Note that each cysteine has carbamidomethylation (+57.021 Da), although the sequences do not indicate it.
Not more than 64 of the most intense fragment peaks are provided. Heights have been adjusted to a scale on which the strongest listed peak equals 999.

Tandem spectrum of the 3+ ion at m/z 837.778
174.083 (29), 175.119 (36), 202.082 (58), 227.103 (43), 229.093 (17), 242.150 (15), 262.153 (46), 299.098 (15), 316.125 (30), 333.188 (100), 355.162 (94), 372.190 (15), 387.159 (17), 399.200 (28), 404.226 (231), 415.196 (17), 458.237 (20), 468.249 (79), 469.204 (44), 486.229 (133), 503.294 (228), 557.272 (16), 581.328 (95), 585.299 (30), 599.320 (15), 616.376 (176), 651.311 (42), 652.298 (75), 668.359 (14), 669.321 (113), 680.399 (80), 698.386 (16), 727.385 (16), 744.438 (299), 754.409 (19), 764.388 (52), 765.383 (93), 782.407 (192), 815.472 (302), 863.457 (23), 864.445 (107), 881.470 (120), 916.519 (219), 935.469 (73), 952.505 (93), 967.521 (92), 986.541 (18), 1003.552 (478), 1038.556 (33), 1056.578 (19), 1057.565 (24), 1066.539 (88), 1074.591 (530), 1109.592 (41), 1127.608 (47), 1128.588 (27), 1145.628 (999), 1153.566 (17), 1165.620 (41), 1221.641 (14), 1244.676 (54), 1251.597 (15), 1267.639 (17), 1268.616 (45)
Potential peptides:
#1 NSPEQLIVASNNVAASTAQLVAASR, 99%
Protein: Cytoskeleton assembly control protein SLA2 (SMACR_05400, A0A8S8ZMF4)
Observed mass: 2510.312 Da
Marked peaks:
175.119 y1
262.153 y2
333.188 y3
404.226 y4
503.294 y5
616.376 y6
744.438 y7
815.472 y8
916.519 y9
1003.552 y10
1074.591 y11
1145.628 y12
202.082 b2
669.321 b6
782.407 b7
881.470 b8
952.505 b9
1267.639 b12
986.541 y10-NH3
1056.578 y11-H2O
1057.565 y11-NH3
1127.608 y12-H2O
1128.588 y12-NH3
651.311 b6-H2O
652.298 b6-NH3
764.388 b7-H2O
765.383 b7-NH3
863.457 b8-H2O
864.445 b8-NH3
754.409 a7
227.103 int. PE
229.093 int. NN
242.150 int. QL
316.125 int. SNN
355.162 int. PEQ
372.190 int. VASN
399.200 int. NNVA
415.196 int. SNNV
468.249 int. PEQL
581.328 int. PEQLI
680.399 int. PEQLIV

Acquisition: Organism of origin: Sordaria macrospora. Sample conditions: strain: R19027 (wild type); genotype: wild type; genome: PRJNA391581; material: mycelium; time: 7 days; medium: BMM liquid medium; method: trypsin digestion, pH 8. Protein digestion was performed with trypsin.